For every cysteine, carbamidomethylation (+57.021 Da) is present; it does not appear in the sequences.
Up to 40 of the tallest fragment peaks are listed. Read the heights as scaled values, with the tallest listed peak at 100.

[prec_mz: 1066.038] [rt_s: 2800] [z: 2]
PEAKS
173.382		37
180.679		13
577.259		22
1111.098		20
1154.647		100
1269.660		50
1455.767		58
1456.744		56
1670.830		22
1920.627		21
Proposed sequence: AVYQDVWDPDIALEVIER
Reliability: low
Next best: n/a
Precursor neutral mass: 2130.061 Da
Marked peaks:
1154.647	y10
1269.660	y11
1455.767	y12
577.259	b5

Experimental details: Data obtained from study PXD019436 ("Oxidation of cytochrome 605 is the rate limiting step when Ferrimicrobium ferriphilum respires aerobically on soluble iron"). The sample was obtained from Ferrimicrobium acidiphilum DSM 19497. Experimental condition: strain: DSM 19497; material: cells. The protease used was trypsin. The spectra come from Orbitrap Fusion, and fragmentation was by HCD.